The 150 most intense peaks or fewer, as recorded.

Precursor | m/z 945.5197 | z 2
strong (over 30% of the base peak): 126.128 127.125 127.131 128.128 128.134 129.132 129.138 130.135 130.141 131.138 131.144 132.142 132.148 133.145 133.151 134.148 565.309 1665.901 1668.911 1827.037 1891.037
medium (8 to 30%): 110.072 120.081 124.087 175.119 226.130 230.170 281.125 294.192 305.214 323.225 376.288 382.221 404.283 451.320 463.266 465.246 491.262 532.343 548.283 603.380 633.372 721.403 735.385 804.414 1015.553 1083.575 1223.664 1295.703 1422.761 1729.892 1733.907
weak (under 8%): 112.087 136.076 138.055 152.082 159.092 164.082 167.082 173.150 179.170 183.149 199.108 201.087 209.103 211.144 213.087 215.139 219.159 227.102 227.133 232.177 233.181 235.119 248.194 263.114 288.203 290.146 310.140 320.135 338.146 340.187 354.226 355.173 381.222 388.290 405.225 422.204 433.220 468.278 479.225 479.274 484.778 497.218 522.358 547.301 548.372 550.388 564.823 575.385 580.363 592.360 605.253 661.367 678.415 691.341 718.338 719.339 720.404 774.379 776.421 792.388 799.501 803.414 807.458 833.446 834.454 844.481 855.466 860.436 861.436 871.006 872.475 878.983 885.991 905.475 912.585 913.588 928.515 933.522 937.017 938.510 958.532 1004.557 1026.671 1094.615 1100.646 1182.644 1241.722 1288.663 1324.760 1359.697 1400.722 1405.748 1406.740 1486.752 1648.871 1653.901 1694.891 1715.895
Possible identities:
* [TMTpro]-VQAPVLLM[Oxidation]IGEEDR: probable, 90%
Mods: a TMTpro tag on the N-terminus and oxidation on M8
Formula: C76[13C]7H141N19[15N]2O26S
Calculated mass: 1889.0253 Da
Precursor mass error: -0.2 ppm
Protein match: Acylamino-acid-releasing enzyme (APEH, A0A9F2NGE1)
Residues: 659-672
Species: Python bivittatus
Order taken from the database: P4-V5, L7-M8, G10-E12
Peak assignments:
112.087 imm. R-NH3
126.128 tag reporter
127.125 tag reporter
127.131 tag reporter
128.128 tag reporter
128.134 tag reporter
129.132 tag reporter
129.138 tag reporter
130.135 tag reporter
130.141 tag reporter
131.138 tag reporter
131.144 tag reporter
132.142 tag reporter
132.148 tag reporter
133.145 tag reporter
133.151 tag reporter
134.148 tag reporter
175.119 y1
290.146 y2
305.214 tag ion
376.288 a1
404.283 b1
532.343 b2
575.385 a3
603.380 b3
605.253 y5
718.338 y6
799.501 b5
912.585 b6
937.017 precursor-NH3 2+
1223.664 y11-CH4SO
1422.761 y13-CH4SO
1486.752 y13

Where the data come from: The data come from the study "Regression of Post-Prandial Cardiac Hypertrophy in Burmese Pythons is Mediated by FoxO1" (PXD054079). The sample comes from Python bivittatus. Recorded for this sample: material: heart ventricle tissue; mixed: pooled feeding timepoints (TMT multiplex). Digestion enzyme: trypsin. Analysis was carried out on Q Exactive HF-X. Processing: isotope clusters collapsed and converted to charge 1; other peaks left as measured.